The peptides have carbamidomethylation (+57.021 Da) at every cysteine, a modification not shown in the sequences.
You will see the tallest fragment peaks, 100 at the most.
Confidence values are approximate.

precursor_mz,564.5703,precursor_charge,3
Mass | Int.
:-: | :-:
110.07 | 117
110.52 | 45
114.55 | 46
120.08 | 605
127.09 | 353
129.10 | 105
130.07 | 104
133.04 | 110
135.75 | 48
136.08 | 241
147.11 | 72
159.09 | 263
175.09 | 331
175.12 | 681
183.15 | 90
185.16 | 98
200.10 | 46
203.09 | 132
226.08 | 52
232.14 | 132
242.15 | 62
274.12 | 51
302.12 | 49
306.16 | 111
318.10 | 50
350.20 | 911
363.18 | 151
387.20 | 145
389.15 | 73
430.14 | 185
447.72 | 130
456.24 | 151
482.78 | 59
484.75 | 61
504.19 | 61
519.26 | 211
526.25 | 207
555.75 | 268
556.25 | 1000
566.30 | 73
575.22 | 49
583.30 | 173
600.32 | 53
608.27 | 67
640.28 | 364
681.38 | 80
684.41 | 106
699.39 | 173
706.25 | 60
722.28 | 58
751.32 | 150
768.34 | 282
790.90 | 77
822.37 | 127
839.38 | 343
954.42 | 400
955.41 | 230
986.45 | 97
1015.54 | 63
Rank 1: AMDSDWFAQNYMGR
Posterior probability: 0.99
PTMs: none; Molecular formula: C73H102N20O23S2; Monoisotopic mass: 1690.6868 Da; Error: +1.3 ppm; Matched intensity: 39%; Cleavages seen: 9 of 13; Organism: Mus musculus; Precursor neutral mass: 1690.689 Da
Fragment annotation:
175.12,y1
232.14,y2
363.18,y3
526.25,y4
640.28,y5
768.34,y6
839.38,y7
986.45,y8
203.09,b2
706.25,b6
751.32,y6-NH3
175.09,a2
389.15,SDW internal
120.08,imm. F
136.08,imm. Y
159.09,imm. W

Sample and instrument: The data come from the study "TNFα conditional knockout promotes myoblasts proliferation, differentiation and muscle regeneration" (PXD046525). The sample was obtained from Mus musculus. Experimental condition: material: primary myoblasts; genotype: floxed control (Tnf flox); time: 2 days differentiation; extract: cytoplasmic protein fraction. Digestion: trypsin. Setup: Orbitrap Exploris 480, HCD.